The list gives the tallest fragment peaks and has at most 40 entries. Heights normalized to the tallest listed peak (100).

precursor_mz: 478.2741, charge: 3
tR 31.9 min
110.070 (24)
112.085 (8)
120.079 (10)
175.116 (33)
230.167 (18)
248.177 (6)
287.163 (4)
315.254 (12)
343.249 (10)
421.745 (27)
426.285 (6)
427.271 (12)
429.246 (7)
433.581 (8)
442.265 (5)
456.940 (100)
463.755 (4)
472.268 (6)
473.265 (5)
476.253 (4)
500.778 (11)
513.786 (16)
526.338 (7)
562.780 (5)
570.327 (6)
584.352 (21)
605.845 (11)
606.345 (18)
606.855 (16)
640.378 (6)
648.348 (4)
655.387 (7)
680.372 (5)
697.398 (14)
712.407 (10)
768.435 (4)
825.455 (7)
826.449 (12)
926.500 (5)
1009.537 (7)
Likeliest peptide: (tmt)-LM(ox)TGAGNVLRR [firm, 99%]
Mods: a TMT 6/10/11-plex tag on the N-terminus and oxidation on M2; Calculated mass: 1431.8183 Da; Mass error: -12.4 ppm; Matched intensity: 66%; Backbone bonds with an ion: 5 of 10; Order taken from the database: A5-R10
Assigned peaks: 175.116 is y1 +R; 421.745 is y8^2; 472.268 is y9^2 +T; 343.249 is b1 +(tmt)-L; 648.348 is b4 +M(ox)TG; 426.285 is y3-H2O; 427.271 is y3-NH3; 526.338 is y4-NH3; 640.378 is y5-NH3; 697.398 is y6-NH3; 768.435 is y7-NH3; 825.455 is y8-NH3; 926.500 is y9-NH3; 463.755 is y9-NH3^2; 584.352 is b4-CH4SO; 655.387 is b5-CH4SO; 712.407 is b6-CH4SO; 826.449 is b7-CH4SO; 315.254 is a1; 456.940 is precursor-CH4SO^3; 112.085 is imm(R-NH3); 230.167 is tag ion

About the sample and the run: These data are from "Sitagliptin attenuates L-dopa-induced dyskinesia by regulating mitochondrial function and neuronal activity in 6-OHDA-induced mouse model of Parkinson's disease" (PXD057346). In terms of species, the sample is from Mus musculus. Conditions of this sample: run type: fraction series; material: striatum; mixed conditions: vehicle + L-dopa and sitagliptin + L-dopa; fraction: fraction 01. The sample was digested using trypsin. Precursors were fragmented using HCD; instrument: Orbitrap Exploris 240.